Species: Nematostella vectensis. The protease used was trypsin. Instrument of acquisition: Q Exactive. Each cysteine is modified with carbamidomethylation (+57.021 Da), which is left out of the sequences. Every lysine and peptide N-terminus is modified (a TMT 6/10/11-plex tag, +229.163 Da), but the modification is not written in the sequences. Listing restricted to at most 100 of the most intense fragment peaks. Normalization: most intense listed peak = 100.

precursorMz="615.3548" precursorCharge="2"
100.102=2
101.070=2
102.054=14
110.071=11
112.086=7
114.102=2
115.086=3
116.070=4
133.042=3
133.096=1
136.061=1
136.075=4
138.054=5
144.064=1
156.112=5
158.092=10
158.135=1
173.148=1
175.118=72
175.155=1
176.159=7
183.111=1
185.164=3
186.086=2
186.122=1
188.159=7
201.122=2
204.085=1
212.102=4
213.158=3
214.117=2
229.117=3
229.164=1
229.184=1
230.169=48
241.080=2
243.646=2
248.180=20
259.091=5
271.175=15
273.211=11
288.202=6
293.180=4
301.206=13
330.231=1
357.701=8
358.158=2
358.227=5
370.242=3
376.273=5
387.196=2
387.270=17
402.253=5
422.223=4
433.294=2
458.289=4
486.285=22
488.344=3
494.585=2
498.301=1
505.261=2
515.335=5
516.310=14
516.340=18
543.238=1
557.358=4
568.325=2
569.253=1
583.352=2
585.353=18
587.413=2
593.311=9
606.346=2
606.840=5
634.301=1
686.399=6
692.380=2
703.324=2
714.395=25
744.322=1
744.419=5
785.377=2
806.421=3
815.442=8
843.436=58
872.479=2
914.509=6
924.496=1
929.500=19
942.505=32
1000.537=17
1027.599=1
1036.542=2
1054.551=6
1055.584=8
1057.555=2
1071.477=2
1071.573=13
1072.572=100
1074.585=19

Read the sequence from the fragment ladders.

The precursor ion (m/z 615.3548, charge 2+) has a neutral mass of 1228.695 Da.

Reading from the C-terminal end, the y series starts at water plus a proton (19.018):
y1 175.118: +156.100 = R
y2 288.202: +113.084 = L/I
y3 387.270: +99.068 = V
y4 516.310: +129.040 = E
y6 744.419: +228.109 = possibly D + L/I, or E + V, or M + P
y7 872.479: +128.060 = Q
y8 929.500: +57.021 = G
Going from the last y ion to the whole peptide (MH+): 300.20 = A with the terminal +229.16

Start at 1.007 (a proton) and follow the b series from the N-terminus:
b1 301.206: +300.199 = A with the terminal +229.16
b2 358.227: +57.021 = G
b3 486.285: +128.058 = Q
b4 585.353: +99.068 = V
b5 714.395: +129.042 = E
b6 843.436: +129.041 = E
b7 942.505: +99.069 = V
b8 1055.584: +113.079 = L/I
Step from the final b ion to the whole peptide (MH+ - H2O): 156.11 = R

Record: peptide AGQVEEVIR, matched; mass 1228.698 Da, calculated. The steps do not tell L from I, so the letters chosen there are not shown by the ladders.

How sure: 0.99
Interpreted peaks:
101.07 → immonium Q
102.05 → immonium E
112.09 → immonium R-NH3
158.09 → y1-NH3
175.12 → y1
185.16 → int(VI-CO)
186.09 → int(GQ)
201.12 → int(VE-CO)
213.16 → int(VI)
229.12 → int(VE)
230.17 → cleaved tag
241.08 → int(EE-H2O)
259.09 → int(EE)
271.18 → y2-NH3
273.21 → a1
288.20 → y2
301.21 → b1
330.23 → a2
358.16 → int(VEE)
358.23 → b2
370.24 → y3-NH3
387.27 → y3
458.29 → a3
486.29 → b3
498.30 → y4-H2O
516.31 → y4
557.36 → a4
568.33 → b4-NH3
585.35 → b4
606.35 → p-H2O^2
606.84 → p-NH3^2
686.40 → a5
714.40 → b5
744.42 → y6
815.44 → a6
843.44 → b6
872.48 → y7
914.51 → a7
924.50 → b7-H2O
929.50 → y8
942.51 → b7
1027.60 → a8
1055.58 → b8